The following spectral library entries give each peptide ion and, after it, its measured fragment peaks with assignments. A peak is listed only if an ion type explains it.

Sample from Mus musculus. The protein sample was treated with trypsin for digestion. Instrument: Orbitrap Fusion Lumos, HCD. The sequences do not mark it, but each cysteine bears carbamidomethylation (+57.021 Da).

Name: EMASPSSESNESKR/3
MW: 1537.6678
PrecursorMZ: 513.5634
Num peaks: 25
131.081 13 internal-AS-CO
157.096 11 internal-SP-CO
159.075 9 internal-AS
167.080 22 internal-SP-H2O
175.118 11 y1
185.091 25 internal-SP
233.095 15 a2
243.078 6 b2-H2O
261.091 5 b2
314.117 10 b3-H2O
360.686 5 y6^2+
390.245 7 y3
468.723 7 y8^2+
503.234 4 y9-H2O^2+
519.291 6 y4
551.760 11 y10-H2O^2+
552.255 7 y10-NH3^2+
560.765 100 y10^2+
604.283 17 y11^2+
633.330 7 y5
639.801 9 y12^2+
720.364 22 y6
849.406 9 y7
936.439 19 y8
1023.471 26 y9
Chance of being right: 99%